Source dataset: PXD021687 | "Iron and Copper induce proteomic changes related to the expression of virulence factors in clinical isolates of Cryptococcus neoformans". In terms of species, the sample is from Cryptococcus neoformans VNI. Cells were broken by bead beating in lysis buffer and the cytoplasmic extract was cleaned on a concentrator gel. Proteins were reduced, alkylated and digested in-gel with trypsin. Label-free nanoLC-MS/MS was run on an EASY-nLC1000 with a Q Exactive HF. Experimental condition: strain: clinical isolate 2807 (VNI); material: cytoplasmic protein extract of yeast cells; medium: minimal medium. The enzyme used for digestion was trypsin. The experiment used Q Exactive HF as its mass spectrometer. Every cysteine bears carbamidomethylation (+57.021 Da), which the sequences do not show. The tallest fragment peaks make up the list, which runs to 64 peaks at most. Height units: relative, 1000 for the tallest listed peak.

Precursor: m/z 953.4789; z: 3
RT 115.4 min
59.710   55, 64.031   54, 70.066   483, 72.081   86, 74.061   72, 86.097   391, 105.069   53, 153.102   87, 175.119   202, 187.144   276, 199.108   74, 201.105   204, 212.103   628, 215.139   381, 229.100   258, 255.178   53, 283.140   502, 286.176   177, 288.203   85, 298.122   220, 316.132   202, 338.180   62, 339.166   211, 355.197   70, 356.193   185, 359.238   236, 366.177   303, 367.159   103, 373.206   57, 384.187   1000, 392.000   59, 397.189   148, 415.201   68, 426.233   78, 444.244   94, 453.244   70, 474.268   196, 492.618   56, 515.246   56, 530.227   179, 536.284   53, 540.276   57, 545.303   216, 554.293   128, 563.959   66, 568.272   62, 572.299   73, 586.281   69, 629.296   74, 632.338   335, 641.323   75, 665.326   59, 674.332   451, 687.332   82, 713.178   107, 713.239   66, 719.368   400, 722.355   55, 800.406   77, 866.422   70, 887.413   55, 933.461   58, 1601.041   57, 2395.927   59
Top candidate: TLASAQDLASGLPNATPMSVDVSSADALR
Confidence: secure
Modifications: none | Molecular formula: C119H200N34O45S | Mass error: +0.7 ppm | Backbone bonds with an ion: 16 of 28 | Measured neutral mass: 2857.415 Da | Residues the ladder does not order: T1-L2, A9-T16, P17-V20, D21-V22
Peak assignments: y1 at 175.119, y2 at 288.203, y3 at 359.238, y4 at 474.268, y5 at 545.303, y6 at 632.338, y7 at 719.368, y9 at 933.461, y13++ at 674.332, b2 at 215.139, b3 at 286.176, b4 at 373.206, b5 at 444.244, b6 at 572.299, b7 at 687.332, b8 at 800.406, y13-H2O++ at 665.326, b4-H2O at 355.197, b5-H2O at 426.233, b6-H2O at 554.293, a1 at 74.061, a2 at 187.144, internal TP at 199.108, internal PM-CO at 201.105, internal PN at 212.103, internal PM at 229.100, internal PNA at 283.140, internal PMS-H2O at 298.122, internal PMS at 316.132, internal PNAT at 384.187, internal PMSV at 415.201, internal PMSVD at 530.227, internal PMSVDV at 629.296, Imm-P at 70.066, Imm-V at 72.081, Imm-L/I at 86.097